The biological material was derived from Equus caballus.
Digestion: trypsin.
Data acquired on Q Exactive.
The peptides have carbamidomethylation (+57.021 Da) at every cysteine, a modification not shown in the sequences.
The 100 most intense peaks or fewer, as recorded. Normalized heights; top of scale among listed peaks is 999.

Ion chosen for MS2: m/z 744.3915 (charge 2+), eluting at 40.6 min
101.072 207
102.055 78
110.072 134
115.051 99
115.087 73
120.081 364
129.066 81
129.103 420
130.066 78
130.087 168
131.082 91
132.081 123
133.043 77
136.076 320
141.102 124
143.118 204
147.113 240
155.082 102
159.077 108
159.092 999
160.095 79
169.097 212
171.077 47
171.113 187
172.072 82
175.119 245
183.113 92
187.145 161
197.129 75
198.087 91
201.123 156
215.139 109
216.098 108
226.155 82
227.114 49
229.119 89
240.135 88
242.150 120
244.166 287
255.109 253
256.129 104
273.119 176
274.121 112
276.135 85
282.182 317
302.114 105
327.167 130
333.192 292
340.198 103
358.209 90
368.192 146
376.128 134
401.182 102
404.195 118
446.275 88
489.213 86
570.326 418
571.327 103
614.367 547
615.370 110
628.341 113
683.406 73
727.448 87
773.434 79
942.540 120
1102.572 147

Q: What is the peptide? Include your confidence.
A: GGGTLCSQLPALWK
Chance of being right: 0.99
Competing matches: nothing close

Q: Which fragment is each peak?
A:
159.092	W immonium
614.367	y5
129.103	y1-H2O
282.182	int(LPA)
333.192	y2
255.109	b4-H2O
147.113	y1
101.072	Q immonium
273.119	b4
130.087	y1-NH3
1102.572	y9
368.192	b5-H2O
376.128	int(CSQ)
942.540	y8
615.370	y5 iso1
216.098	int(GGT)
115.051	b2
198.087	int(GGT-H2O)
446.275	y3
727.448	y6
489.213	int(LCSQ)
172.072	b3
160.095	W immonium iso1
133.043	C(cam) immonium

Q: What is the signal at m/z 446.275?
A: The peak at m/z 446.275 is y3: the last 3 residues (LWK), charge 1+.

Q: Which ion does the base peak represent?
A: m/z 159.092 represents W immonium, namely the immonium ion of tryptophan.